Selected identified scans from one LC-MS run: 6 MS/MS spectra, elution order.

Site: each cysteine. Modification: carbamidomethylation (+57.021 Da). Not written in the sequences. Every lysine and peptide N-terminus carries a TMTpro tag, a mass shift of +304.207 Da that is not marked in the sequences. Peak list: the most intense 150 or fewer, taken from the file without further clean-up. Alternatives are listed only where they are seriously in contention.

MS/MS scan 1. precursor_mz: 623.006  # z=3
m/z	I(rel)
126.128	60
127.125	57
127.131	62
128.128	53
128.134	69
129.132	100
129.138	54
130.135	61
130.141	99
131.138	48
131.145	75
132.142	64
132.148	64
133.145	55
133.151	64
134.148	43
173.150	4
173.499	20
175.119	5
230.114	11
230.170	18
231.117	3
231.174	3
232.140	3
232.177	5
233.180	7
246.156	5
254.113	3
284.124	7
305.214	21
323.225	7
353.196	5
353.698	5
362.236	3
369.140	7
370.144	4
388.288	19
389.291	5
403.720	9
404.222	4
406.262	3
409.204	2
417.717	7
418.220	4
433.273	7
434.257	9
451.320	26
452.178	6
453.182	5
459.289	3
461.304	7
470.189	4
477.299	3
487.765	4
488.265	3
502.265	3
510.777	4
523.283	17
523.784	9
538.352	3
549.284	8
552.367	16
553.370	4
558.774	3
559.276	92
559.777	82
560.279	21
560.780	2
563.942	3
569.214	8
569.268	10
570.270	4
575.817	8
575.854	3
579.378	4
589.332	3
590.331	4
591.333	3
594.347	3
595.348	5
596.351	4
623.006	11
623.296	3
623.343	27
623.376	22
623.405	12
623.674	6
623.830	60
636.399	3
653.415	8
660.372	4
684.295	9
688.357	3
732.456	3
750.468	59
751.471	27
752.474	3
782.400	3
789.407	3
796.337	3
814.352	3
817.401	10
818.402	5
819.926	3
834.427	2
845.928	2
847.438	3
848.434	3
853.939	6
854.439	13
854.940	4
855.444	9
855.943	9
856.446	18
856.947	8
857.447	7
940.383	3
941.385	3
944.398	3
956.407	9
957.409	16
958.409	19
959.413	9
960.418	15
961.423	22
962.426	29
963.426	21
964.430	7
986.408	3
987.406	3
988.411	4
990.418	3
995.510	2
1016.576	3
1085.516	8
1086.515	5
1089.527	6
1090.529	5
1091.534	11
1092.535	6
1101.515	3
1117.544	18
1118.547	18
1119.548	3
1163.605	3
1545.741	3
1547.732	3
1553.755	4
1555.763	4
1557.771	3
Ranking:
#1 EDREPADPTTK 0.98
Peaks accounted for: y1 (451.320), y2 (552.367), y3 (653.415), y4 (750.468), b1 (434.257), b2 (549.284), b3^2+ (353.196), b4 (834.427), b4^2+ (417.717), b7 (1117.544), b7^2+ (559.276), y4-18 (732.456), b3-17 (688.357), b4-17 (817.401), b4-17^2+ (409.204), a1 (406.262), precursor^3+ (623.006), int PAD (284.124), tag ion (305.214), reporter ion (126.128), reporter ion (127.125), reporter ion (127.131), reporter ion (128.128), reporter ion (128.134), reporter ion (129.132), reporter ion (129.138), reporter ion (130.135), reporter ion (130.141), reporter ion (131.138), reporter ion (131.145), reporter ion (132.142), reporter ion (132.148), reporter ion (133.145), reporter ion (133.151), reporter ion (134.148), b4^2+ isotope (418.220), y2 isotope (553.370), b7^2+ isotope (559.777), b7^2+ 2nd isotope (560.279), b7^2+ 3rd isotope (560.780), y4 isotope (751.471), y4 2nd isotope (752.474), b4-17 isotope (818.402), b7 isotope (1118.547), b7 2nd isotope (1119.548)

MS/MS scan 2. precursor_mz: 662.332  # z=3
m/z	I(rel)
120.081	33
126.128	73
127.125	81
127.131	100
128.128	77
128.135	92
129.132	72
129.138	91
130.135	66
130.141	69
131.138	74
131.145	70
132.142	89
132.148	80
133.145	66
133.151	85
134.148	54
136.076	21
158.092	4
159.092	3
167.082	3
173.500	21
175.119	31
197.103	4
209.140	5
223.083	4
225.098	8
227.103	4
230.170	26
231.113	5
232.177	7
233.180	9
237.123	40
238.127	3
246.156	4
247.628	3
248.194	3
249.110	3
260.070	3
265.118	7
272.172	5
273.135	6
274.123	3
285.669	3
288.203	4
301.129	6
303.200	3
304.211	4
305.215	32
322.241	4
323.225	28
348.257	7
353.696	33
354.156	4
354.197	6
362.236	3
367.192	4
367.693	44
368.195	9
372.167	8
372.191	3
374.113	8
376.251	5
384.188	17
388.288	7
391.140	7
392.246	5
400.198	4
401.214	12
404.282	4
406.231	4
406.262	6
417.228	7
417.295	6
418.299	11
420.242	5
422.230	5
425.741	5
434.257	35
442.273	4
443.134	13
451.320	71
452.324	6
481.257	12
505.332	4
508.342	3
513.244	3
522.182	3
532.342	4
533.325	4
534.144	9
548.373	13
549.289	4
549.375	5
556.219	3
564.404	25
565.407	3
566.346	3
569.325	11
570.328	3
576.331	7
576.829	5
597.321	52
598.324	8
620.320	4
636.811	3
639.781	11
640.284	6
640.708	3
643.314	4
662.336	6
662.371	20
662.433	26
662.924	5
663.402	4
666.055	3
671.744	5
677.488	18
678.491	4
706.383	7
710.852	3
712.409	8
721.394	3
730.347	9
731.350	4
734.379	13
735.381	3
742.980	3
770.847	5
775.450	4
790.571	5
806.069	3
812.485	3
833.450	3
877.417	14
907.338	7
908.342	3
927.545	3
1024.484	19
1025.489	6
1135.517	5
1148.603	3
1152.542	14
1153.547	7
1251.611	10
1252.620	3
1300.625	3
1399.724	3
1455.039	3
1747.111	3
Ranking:
#1 EYHVQFFSNQPER 0.99
Peaks accounted for: y1 (175.119), y3 (401.214), y5 (643.314), y6 (730.347), y7 (877.417), y8 (1024.484), y9 (1152.542), y10 (1251.611), b1 (434.257), b2 (597.321), b3 (734.379), b3^2+ (367.693), b4 (833.450), b4^2+ (417.228), b5^2+ (481.257), y1-17 (158.092), y3-17 (384.188), y9-17 (1135.517), a1 (406.262), a2 (569.325), a3 (706.383), precursor^3+ (662.336), int YHV (400.198), immonium F (120.081), immonium Y (136.076), tag ion (305.215), reporter ion (126.128), reporter ion (127.125), reporter ion (127.131), reporter ion (128.128), reporter ion (128.135), reporter ion (129.132), reporter ion (129.138), reporter ion (130.135), reporter ion (130.141), reporter ion (131.138), reporter ion (131.145), reporter ion (132.142), reporter ion (132.148), reporter ion (133.145), reporter ion (133.151), reporter ion (134.148), b3^2+ isotope (368.195), a2 isotope (570.328), b2 isotope (598.324), y6 isotope (731.350), b3 isotope (735.381), y8 isotope (1025.489), y9 isotope (1153.547), y10 isotope (1252.620)

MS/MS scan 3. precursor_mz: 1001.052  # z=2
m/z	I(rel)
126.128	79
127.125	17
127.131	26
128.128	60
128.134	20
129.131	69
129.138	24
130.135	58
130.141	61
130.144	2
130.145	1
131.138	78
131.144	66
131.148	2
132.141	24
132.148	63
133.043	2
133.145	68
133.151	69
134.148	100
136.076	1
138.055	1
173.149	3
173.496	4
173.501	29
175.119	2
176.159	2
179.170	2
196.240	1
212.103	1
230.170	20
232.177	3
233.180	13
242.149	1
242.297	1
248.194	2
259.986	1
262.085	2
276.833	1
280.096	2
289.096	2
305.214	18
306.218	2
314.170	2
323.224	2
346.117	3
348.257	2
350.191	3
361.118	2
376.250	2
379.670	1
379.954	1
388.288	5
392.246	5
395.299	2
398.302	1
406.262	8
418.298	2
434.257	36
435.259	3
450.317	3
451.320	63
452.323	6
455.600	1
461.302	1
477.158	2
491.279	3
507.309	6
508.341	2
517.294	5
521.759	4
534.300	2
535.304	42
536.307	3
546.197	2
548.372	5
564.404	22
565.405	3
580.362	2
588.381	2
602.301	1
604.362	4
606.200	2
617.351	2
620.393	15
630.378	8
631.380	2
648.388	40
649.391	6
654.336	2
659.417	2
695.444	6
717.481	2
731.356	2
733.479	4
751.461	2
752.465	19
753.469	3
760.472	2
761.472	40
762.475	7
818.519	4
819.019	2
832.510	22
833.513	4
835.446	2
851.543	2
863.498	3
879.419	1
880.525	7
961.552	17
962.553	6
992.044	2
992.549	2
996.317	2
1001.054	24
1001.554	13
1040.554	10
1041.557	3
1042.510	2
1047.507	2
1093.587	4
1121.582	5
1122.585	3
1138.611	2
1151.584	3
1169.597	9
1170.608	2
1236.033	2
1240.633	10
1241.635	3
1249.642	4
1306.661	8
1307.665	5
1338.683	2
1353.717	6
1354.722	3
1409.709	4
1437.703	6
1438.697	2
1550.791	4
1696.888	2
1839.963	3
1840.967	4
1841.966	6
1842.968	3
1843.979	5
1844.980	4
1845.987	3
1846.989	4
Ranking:
#1 ETILAECQGMIK 0.99
Peaks accounted for: y1 (451.320), y2 (564.404), y3 (695.444), y4 (752.465), y5 (880.525), y6 (1040.554), y7 (1169.597), y8 (1240.633), y9 (1353.717), b1 (434.257), b2 (535.304), b3 (648.388), b4 (761.472), b5 (832.510), b6 (961.552), b7 (1121.582), b8 (1249.642), b9 (1306.661), b10 (1437.703), b11 (1550.791), y5-17 (863.498), y7-18 (1151.584), b2-18 (517.294), b3-18 (630.378), a1 (406.262), a2 (507.309), a3 (620.393), a4 (733.479), a7 (1093.587), a10 (1409.709), precursor-18^2+ (992.044), precursor^2+ (1001.054), int CQ (289.096), int LAE (314.170), int CQG (346.117), int AEC (361.118), int CQGM (477.158), immonium C(cam) (133.043), tag ion (305.214), reporter ion (126.128), reporter ion (127.125), reporter ion (127.131), reporter ion (128.128), reporter ion (128.134), reporter ion (129.131), reporter ion (129.138), reporter ion (130.135), reporter ion (130.141), reporter ion (130.144), reporter ion (130.145), reporter ion (131.138), reporter ion (131.144), reporter ion (131.148), reporter ion (132.141), reporter ion (132.148), reporter ion (133.145), reporter ion (133.151), reporter ion (134.148), tag ion isotope (306.218), b1 isotope (435.259), y1 isotope (452.323), b2 isotope (536.307), y2 isotope (565.405), b3-18 isotope (631.380), b3 isotope (649.391), y4 isotope (753.469), b4 isotope (762.475), b5 isotope (833.513), b6 isotope (962.553), precursor-18^2+ isotope (992.549), precursor^2+ isotope (1001.554), y6 isotope (1041.557), b7 isotope (1122.585), y7 isotope (1170.608), y8 isotope (1241.635), b9 isotope (1307.665), y9 isotope (1354.722), b10 isotope (1438.697)

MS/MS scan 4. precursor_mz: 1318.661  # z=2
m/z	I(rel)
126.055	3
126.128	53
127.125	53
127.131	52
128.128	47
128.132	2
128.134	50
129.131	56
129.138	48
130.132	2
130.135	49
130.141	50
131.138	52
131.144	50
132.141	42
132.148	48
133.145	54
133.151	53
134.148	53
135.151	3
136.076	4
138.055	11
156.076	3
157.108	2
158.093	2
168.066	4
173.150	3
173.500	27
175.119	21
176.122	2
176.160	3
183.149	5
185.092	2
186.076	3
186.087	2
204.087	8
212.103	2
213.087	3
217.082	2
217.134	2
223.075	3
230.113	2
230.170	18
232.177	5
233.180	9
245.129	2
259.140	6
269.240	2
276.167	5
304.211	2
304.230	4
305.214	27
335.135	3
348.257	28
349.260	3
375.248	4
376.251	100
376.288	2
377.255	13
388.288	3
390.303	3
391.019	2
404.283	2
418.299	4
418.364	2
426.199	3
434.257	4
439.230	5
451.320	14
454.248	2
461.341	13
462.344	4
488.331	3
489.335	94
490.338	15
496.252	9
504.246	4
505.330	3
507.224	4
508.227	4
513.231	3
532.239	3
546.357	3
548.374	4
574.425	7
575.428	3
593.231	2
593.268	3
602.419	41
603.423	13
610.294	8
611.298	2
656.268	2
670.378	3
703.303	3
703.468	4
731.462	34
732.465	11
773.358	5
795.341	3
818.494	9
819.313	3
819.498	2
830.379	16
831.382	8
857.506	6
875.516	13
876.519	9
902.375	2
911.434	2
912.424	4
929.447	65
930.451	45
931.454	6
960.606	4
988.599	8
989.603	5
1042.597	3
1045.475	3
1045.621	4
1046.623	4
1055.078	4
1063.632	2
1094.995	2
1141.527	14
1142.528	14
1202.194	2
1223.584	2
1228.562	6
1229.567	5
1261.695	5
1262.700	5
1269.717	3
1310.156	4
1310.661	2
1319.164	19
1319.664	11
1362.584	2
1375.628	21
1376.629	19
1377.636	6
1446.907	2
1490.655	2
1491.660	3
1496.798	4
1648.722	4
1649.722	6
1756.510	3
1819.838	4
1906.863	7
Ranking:
#1 ALIESGLGTDFSPDVGYNGYTR 0.99
Peaks accounted for: y1 (175.119), y2 (276.167), y3 (439.230), y4 (496.252), y5 (610.294), y6 (773.358), y7 (830.379), y8 (929.447), y10 (1141.527), y11 (1228.562), y12 (1375.628), y13 (1490.655), y15 (1648.722), b1 (376.251), b2 (489.335), b3 (602.419), b4 (731.462), b5 (818.494), b6 (875.516), b7 (988.599), b8 (1045.621), b10 (1261.695), y1-18 (157.108), y1-17 (158.093), y2-17 (259.140), y5-17 (593.268), y8-18 (911.434), y8-17 (912.424), b6-18 (857.506), a1 (348.257), a2 (461.341), a3 (574.425), a4 (703.468), a7 (960.606), precursor-17^2+ (1310.156), int SP (185.092), int PD (213.087), int ES (217.082), int GYN (335.135), int PDVGY (532.239), immonium Y (136.076), tag ion (305.214), reporter ion (126.128), reporter ion (127.125), reporter ion (127.131), reporter ion (128.128), reporter ion (128.132), reporter ion (128.134), reporter ion (129.131), reporter ion (129.138), reporter ion (130.132), reporter ion (130.135), reporter ion (130.141), reporter ion (131.138), reporter ion (131.144), reporter ion (132.141), reporter ion (132.148), reporter ion (133.145), reporter ion (133.151), reporter ion (134.148), reporter ion (135.151), y1 isotope (176.122), a1 isotope (349.260), b1 isotope (377.255), a2 isotope (462.344), b2 isotope (490.338), a3 isotope (575.428), b3 isotope (603.423), y5 isotope (611.298), b4 isotope (732.465), b5 isotope (819.498), y7 isotope (831.382), b6 isotope (876.519), y8 isotope (930.451), y8 2nd isotope (931.454), b7 isotope (989.603), b8 isotope (1046.623), y10 isotope (1142.528), y11 isotope (1229.567), b10 isotope (1262.700), precursor-17^2+ isotope (1310.661), y12 isotope (1376.629), y12 2nd isotope (1377.636), y13 isotope (1491.660), y15 isotope (1649.722)

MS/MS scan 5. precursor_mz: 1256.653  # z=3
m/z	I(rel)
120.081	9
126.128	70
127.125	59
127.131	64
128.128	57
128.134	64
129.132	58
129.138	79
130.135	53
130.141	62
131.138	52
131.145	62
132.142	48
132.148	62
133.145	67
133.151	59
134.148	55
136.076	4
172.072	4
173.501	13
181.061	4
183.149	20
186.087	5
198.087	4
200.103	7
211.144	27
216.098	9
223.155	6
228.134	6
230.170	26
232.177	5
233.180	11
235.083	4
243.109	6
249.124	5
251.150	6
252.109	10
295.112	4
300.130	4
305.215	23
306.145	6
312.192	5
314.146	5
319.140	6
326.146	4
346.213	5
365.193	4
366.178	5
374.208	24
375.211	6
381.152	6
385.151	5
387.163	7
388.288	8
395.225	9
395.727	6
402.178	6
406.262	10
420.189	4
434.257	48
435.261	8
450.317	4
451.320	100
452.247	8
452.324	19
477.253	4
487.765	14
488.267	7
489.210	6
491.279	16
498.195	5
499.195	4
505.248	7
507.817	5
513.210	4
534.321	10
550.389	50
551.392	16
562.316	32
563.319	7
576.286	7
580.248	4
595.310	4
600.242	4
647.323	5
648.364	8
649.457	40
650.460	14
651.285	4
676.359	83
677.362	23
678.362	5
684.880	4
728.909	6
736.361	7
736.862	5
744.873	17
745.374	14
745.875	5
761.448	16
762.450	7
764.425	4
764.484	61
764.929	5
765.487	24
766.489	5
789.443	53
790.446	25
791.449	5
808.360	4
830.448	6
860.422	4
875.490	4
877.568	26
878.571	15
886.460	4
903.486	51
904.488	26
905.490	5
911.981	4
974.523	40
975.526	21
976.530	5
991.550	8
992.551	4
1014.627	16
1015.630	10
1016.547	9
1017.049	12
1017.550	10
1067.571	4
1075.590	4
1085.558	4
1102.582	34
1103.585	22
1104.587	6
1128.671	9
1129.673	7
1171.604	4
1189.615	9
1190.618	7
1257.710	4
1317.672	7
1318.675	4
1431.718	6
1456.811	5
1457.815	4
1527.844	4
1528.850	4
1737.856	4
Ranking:
#1 EGANINAQSQNGFTPLYMAAQENHIDVVK 0.99
Peaks accounted for: y1 (451.320), y2 (550.389), y3 (649.457), y4 (764.484), y5 (877.568), y6 (1014.627), y6^2+ (507.817), y7 (1128.671), y10 (1456.811), y10^2+ (728.909), y11 (1527.844), y11^2+ (764.425), y15^2+ (1016.547), b1 (434.257), b2 (491.279), b3 (562.316), b4 (676.359), b5 (789.443), b6 (903.486), b7 (974.523), b8 (1102.582), b9 (1189.615), b10 (1317.672), b11 (1431.718), y9-17^2+ (684.880), b6-17 (886.460), b8-17 (1085.558), b9-18 (1171.604), a1 (406.262), a3 (534.321), a4 (648.364), a5 (761.448), a6 (875.490), int NG (172.072), int PL-28 (183.149), int AN (186.087), int QS-18 (198.087), int AQ (200.103), int PL (211.144), int QS (216.098), int HI-28 (223.155), int NI (228.134), int QN (243.109), int FT (249.124), int HI (251.150), int NH (252.109), int YM (295.112), int QNG (300.130), int GFT (306.145), int TPL (312.192), int NAQ (314.146), int NGF (319.140), int NHI (365.193), int HID (366.178), int PLY (374.208), int ENH (381.152), int SQNG (387.163), int MAAQ (402.178), int NGFT (420.189), int PLYM (505.248), int PLYMA (576.286), int PLYMAA (647.323), immonium F (120.081), immonium Y (136.076), tag ion (305.215), reporter ion (126.128), reporter ion (127.125), reporter ion (127.131), reporter ion (128.128), reporter ion (128.134), reporter ion (129.132), reporter ion (129.138), reporter ion (130.135), reporter ion (130.141), reporter ion (131.138), reporter ion (131.145), reporter ion (132.142), reporter ion (132.148), reporter ion (133.145), reporter ion (133.151), reporter ion (134.148), int PLY isotope (375.211), b1 isotope (435.261), y1 isotope (452.324), y2 isotope (551.392), b3 isotope (563.319), y3 isotope (650.460), b4 isotope (677.362), b4 2nd isotope (678.362), a5 isotope (762.450), y11^2+ isotope (764.929), y4 isotope (765.487), y4 2nd isotope (766.489), b5 isotope (790.446), b5 2nd isotope (791.449), y5 isotope (878.571), b6 isotope (904.488), b6 2nd isotope (905.490), b7 isotope (975.526), b7 2nd isotope (976.530), y6 isotope (1015.630), y15^2+ isotope (1017.049), y15^2+ 2nd isotope (1017.550), b8 isotope (1103.585), b8 2nd isotope (1104.587), y7 isotope (1129.673), b9 isotope (1190.618), b10 isotope (1318.675), y10 isotope (1457.815), y11 isotope (1528.850)

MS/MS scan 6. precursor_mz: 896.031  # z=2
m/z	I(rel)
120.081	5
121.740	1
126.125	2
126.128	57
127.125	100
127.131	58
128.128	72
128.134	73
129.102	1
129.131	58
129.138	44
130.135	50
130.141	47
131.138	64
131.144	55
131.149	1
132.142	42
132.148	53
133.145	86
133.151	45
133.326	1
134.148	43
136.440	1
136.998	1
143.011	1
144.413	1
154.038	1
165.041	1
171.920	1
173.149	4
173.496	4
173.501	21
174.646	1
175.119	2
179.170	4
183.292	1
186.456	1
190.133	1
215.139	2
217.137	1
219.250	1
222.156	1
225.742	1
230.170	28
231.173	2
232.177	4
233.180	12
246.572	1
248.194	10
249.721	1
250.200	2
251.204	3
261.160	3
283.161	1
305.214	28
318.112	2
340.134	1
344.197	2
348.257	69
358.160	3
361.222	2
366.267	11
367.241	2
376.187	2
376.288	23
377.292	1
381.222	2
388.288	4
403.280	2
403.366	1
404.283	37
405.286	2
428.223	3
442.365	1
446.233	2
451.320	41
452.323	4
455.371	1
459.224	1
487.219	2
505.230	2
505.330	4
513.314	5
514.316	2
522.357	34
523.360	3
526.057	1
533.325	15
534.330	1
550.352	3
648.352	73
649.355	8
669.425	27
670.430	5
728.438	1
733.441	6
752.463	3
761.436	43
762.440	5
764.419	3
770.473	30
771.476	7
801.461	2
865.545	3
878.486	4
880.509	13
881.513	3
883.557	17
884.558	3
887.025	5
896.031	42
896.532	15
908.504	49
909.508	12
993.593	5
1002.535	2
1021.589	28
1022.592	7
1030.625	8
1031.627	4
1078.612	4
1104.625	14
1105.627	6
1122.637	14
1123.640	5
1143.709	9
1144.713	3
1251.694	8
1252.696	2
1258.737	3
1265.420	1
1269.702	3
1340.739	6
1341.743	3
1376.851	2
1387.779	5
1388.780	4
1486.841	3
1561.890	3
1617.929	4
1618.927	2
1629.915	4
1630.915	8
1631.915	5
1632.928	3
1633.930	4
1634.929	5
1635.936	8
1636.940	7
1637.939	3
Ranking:
#1 VEDLFLTFAK 0.99
Peaks accounted for: y1 (451.320), y2 (522.357), y3 (669.425), y4 (770.473), y5 (883.557), y6 (1030.625), y7 (1143.709), y8 (1258.737), y9 (1387.779), b1 (404.283), b2 (533.325), b3 (648.352), b4 (761.436), b5 (908.504), b6 (1021.589), b7 (1122.637), b8 (1269.702), b9 (1340.739), y4-18 (752.463), y5-18 (865.545), b7-18 (1104.625), b8-18 (1251.694), a1 (376.288), a2 (505.330), a4 (733.441), a5 (880.509), a6 (993.593), precursor-18^2+ (887.025), precursor^2+ (896.031), int LT (215.139), int LF (261.160), int EDL (358.160), int DLF (376.187), int EDLF (505.230), immonium F (120.081), tag ion (305.214), reporter ion (126.125), reporter ion (126.128), reporter ion (127.125), reporter ion (127.131), reporter ion (128.128), reporter ion (128.134), reporter ion (129.131), reporter ion (129.138), reporter ion (130.135), reporter ion (130.141), reporter ion (131.138), reporter ion (131.144), reporter ion (131.149), reporter ion (132.142), reporter ion (132.148), reporter ion (133.145), reporter ion (133.151), reporter ion (134.148), a1 isotope (377.292), b1 isotope (405.286), y1 isotope (452.323), y2 isotope (523.360), b2 isotope (534.330), b3 isotope (649.355), y3 isotope (670.430), b4 isotope (762.440), y4 isotope (771.476), a5 isotope (881.513), y5 isotope (884.558), precursor^2+ isotope (896.532), b5 isotope (909.508), b6 isotope (1022.592), y6 isotope (1031.627), b7-18 isotope (1105.627), b7 isotope (1123.640), y7 isotope (1144.713), b8-18 isotope (1252.696), b9 isotope (1341.743), y9 isotope (1388.780)

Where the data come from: The sample was obtained from Rattus norvegicus. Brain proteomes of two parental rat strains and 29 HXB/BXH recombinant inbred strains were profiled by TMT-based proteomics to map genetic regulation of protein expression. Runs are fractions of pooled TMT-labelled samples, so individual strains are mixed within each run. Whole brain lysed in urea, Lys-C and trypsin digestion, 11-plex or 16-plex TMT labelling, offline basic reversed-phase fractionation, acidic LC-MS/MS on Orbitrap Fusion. Sample details: material: whole brain. Cleaved with trypsin. Setup: Orbitrap Fusion, HCD.